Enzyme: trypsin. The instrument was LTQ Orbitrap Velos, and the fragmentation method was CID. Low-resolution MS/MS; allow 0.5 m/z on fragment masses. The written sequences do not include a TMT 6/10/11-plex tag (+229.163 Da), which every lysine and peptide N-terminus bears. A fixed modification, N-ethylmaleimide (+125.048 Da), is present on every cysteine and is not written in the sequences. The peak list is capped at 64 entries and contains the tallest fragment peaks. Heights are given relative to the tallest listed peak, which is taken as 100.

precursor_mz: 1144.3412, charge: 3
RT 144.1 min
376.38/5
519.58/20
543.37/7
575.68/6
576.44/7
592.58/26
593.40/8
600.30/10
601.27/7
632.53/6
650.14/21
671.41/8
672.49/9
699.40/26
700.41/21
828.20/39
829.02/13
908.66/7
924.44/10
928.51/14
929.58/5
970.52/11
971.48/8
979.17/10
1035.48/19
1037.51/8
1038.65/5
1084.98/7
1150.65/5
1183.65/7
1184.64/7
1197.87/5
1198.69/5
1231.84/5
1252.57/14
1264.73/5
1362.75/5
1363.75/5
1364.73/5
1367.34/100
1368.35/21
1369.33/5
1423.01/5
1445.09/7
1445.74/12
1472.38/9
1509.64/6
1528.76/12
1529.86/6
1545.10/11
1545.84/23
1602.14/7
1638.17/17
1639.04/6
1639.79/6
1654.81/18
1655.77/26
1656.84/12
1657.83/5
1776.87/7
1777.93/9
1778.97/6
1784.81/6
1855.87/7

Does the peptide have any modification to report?
No modifications to list.

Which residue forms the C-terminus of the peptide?
Lysine (K)

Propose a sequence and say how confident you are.
IAEGVPQLLIVLTAEPSGDDVRGPSVVLK [0.99]

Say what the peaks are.
592.58 (y9 2+) | 600.30 (b4) | 650.14 (y10 2+) | 671.41 (a5) | 699.40 (b5) | 828.20 (y14 2+) | 924.44 (b7) | 928.51 (y7) | 929.58 (y7 M+1) | 1035.48 (y18 2+) | 1037.51 (b8) | 1038.65 (b8 M+1) | 1150.65 (b9) | 1183.65 (y9) | 1197.87 (y21 2+) | 1252.57 (b22 2+) | 1362.75 (b11) | 1363.75 (b25-H2O 2+) | 1528.76 (b28 2+) | 1545.10 (y28 2+) | 1654.81 (y14) | 1776.87 (b15)

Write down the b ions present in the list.
b4, b5, b7, b8, b9, b11, b15, b22 and b28.

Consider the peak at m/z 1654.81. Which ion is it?
m/z 1654.81 corresponds to y14, i.e. the last 14 residues (PSGDDVRGPSVVLK), charge 1+.

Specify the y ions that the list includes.
y7, y9, y10, y14, y18, y21 and y28.